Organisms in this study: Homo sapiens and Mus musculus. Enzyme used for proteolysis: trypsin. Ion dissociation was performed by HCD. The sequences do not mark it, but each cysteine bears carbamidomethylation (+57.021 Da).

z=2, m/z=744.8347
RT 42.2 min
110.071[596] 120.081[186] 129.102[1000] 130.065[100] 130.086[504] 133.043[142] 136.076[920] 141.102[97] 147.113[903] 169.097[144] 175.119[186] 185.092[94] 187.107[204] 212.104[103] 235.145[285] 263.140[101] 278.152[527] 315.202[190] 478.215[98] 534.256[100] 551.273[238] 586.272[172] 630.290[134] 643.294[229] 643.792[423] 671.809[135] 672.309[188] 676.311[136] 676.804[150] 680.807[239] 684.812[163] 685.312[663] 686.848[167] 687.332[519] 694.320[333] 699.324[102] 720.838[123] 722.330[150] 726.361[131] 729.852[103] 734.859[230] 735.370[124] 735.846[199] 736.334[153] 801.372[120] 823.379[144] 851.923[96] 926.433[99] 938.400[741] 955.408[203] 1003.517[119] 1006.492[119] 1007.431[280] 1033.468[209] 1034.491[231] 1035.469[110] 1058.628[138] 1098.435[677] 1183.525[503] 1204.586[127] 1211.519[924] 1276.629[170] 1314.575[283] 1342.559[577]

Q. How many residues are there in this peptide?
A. Peptide length = 12 residues.

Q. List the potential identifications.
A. DVYRGMTDCLMK
ID confidence: confident, 99%
Alternatives: none

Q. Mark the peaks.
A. y(1)-H2O+ (129.102), y(1)-NH3+ (130.086), immonium C(cam) (133.043), immonium Y (136.076), y(1)+ (147.113), a(2)+ (187.107), int. VY-CO (235.145), int. VY (263.140), y(2)+ (278.152), y(8)++ (478.215), y(4)+ (551.273), y(11)++ (687.332), b(6)+ (722.330), precursor-NH3++ (736.334), b(7)+ (823.379), b(8)+ (938.400), y(8)+ (955.408), b(9)+ (1098.435), a(10)+ (1183.525), b(10)+ (1211.519), b(11)+ (1342.559)

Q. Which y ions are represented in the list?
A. y1, y2, y4, y8 and y11.

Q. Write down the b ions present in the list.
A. b6, b7, b8, b9, b10 and b11.

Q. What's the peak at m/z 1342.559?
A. The identity of the m/z 1342.559 peak is b(11)+: the first 11 residues (DVYRGMTDCLM), charge 1+.